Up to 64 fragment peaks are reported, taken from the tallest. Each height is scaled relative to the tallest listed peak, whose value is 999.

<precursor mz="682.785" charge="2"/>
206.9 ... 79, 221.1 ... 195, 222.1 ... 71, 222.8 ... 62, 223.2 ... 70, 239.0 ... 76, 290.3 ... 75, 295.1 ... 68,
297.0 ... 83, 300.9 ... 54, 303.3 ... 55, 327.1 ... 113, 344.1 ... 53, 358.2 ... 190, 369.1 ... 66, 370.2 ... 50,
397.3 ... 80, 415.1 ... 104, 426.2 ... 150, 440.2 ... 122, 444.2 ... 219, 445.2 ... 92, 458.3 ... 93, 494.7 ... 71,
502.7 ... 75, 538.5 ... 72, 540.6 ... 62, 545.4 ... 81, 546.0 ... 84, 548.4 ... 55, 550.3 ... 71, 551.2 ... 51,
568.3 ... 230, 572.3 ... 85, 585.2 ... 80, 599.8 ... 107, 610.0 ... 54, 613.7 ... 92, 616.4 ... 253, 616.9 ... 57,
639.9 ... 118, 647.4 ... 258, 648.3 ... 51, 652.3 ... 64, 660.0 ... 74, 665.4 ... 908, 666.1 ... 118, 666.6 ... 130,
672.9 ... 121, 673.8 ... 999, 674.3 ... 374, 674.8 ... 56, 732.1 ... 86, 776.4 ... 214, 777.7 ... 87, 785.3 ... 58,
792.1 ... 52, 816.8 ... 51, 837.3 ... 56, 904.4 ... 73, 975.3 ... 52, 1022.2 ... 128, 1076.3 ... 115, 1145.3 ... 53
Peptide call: QC(+57.02)TAQC(+57.02)ASDAPR [99%]
Calculated monoisotopic mass: 1363.5609 Da
Bond coverage: 6 of 11
Stretches of unproven order: Q1-A4, A10-R12
Peaks accounted for:
* 458.3 = y4
* 545.4 = y5 +S
* 616.4 = y6 +A
* 776.4 = y7 +C(+57.02)
* 904.4 = y8 +Q
* 1022.2 = b9
* 440.2 = y4-H2O
* 444.2 = b4-NH3
* 572.3 = b5-NH3
* 1076.3 = y10 or b10-NH3
* 673.8 = prec-H2O++
* 445.2 = b4-NH3 M+1

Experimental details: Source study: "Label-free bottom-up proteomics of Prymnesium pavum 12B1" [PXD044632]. Sample origin: Prymnesium parvum. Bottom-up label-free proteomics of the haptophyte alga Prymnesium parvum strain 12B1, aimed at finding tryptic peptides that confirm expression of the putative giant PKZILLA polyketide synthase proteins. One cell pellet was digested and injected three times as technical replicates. Recorded for this sample: strain: 12B1; material: lyophilized cell pellet; extract: tryptic peptides (urea/SDS lysate). Protease for the digest: trypsin. Fragmentation was carried out by CID, with Orbitrap Fusion as the instrument. Fragment masses are of low resolution, good to about 0.5 m/z.